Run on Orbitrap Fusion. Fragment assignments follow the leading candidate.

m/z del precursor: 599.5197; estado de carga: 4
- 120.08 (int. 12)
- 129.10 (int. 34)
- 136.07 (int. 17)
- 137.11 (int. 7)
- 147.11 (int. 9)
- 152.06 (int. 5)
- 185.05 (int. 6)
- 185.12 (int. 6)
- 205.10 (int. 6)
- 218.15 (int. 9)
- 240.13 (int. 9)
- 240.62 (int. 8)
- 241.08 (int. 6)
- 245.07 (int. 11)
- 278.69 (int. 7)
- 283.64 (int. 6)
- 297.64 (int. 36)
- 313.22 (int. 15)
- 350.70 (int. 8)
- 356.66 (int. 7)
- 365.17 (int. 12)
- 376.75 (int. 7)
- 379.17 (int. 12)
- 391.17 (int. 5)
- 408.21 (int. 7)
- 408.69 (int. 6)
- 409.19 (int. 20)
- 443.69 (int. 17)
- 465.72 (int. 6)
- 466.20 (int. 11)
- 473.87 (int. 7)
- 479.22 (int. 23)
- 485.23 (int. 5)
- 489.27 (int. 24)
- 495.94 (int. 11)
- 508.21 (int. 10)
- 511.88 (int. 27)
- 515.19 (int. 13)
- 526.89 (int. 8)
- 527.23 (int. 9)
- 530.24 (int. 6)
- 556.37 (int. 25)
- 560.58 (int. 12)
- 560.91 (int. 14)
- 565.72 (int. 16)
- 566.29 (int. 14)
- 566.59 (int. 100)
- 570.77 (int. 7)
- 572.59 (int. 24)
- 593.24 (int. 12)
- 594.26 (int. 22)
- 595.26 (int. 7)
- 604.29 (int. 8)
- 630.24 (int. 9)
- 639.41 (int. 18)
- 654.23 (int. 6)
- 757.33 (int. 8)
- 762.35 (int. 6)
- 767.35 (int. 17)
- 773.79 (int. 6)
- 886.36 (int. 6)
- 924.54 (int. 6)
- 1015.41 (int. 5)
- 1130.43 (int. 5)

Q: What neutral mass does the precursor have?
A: Taking the proton mass 1.00728 off the m/z and then multiplying by 4 gives 2394.050 Da.

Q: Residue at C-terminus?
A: K = lysine.

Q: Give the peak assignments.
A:
147.11,y1 +K
218.15,y2 +A
556.37,y5 +PIK
278.69,y5++
409.19,b3 +RDH
205.10,b3++
240.62,b4++ +A
594.26,b5 +N
297.64,b5++
757.33,b6 +Y
379.17,b6++
886.36,b7 +E
443.69,b7++
1015.41,b8 +E
508.21,b8++
1130.43,b9 +D
565.72,b9++
630.24,b10++ +E
129.10,y1-H2O
639.41,y6-H3PO4
376.75,y7-H3PO4++
924.54,y9-H3PO4
391.17,b3-H2O
595.26,precursor-NH3++++
313.22,int(IKA)
136.07,Imm-Y

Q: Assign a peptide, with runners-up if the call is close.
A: RDHANYEEDENGDIT(ph)PIKAK - 0.99

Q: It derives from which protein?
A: M-phase phosphoprotein 6 (MPHOSPH6, Q99547), residues 133 to 152.

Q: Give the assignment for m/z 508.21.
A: That's b8++ at m/z 508.21, in other words the first 8 residues (RDHANYEE), charge 2+.

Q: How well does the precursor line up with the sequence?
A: m/z calculated: 599.5195. Resulting error: +0.3 ppm.